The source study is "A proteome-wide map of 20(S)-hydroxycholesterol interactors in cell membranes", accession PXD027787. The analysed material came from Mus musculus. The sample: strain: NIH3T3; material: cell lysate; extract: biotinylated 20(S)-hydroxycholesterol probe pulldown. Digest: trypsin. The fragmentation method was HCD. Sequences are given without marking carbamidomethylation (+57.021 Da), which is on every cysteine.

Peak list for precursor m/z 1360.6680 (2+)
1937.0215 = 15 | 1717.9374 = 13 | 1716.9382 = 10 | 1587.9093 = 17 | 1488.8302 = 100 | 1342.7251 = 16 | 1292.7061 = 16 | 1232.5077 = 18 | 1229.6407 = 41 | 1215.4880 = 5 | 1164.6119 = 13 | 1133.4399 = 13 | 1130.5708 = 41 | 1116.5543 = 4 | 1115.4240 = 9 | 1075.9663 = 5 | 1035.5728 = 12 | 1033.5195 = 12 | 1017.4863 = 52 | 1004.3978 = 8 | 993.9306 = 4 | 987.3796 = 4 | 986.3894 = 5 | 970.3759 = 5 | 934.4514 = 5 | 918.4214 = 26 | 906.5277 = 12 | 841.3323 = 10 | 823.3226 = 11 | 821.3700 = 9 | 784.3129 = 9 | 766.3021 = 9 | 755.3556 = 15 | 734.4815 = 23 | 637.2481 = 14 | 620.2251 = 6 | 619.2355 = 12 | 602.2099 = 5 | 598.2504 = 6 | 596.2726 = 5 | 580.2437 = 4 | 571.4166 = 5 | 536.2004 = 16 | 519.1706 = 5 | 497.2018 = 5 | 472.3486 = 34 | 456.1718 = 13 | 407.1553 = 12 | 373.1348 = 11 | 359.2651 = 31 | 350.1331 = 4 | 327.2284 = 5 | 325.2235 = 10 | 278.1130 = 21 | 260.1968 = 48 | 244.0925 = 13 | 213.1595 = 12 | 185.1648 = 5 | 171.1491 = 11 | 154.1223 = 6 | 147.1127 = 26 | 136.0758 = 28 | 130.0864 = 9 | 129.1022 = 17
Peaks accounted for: {"y1-H2O": 129.1022, "y1-NH3": 130.0864, "immonium Y": 136.0758, "y1": 147.1127, "int. VL-CO": 185.1648, "int. VL": 213.1595, "int. NE": 244.0925, "y2": 260.1968, "b2": 278.1130, "int. PVK": 325.2235, "int. GYE": 350.1331, "y3": 359.2651, "int. NEE": 373.1348, "b3": 407.1553, "y4": 472.3486, "int. FGYE": 497.2018, "b4-NH3": 519.1706, "b4": 536.2004, "y5": 571.4166, "b5-H2O": 619.2355, "b5-NH3": 620.2251, "b5": 637.2481, "y6": 734.4815, "b6-H2O": 766.3021, "b6": 784.3129, "b7-H2O": 823.3226, "b7": 841.3323, "y8": 906.5277, "b8-H2O": 986.3894, "b8-NH3": 987.3796, "b17 2+": 993.9306, "b8": 1004.3978, "y9": 1035.5728, "b9-H2O": 1115.4240, "b9": 1133.4399, "y10": 1164.6119, "b10-NH3": 1215.4880, "b10": 1232.5077, "y11": 1292.7061, "y13": 1488.8302, "y14": 1587.9093, "y15": 1716.9382, "y15 isotope": 1717.9374, "y17": 1937.0215}
Proposed peptide: YNEETFGYEVPVKEEGDYVLVLK
Reliability: 99%
Modifications: none | Calculated monoisotopic mass: 2719.3269 Da | Bonds covered: 19 of 22 | From protein: Malectin (Mlec, Q6ZQI3) | Taxon: Mus musculus | Residues the ladder does not order: Y1-N2, P11-V12, G16-D17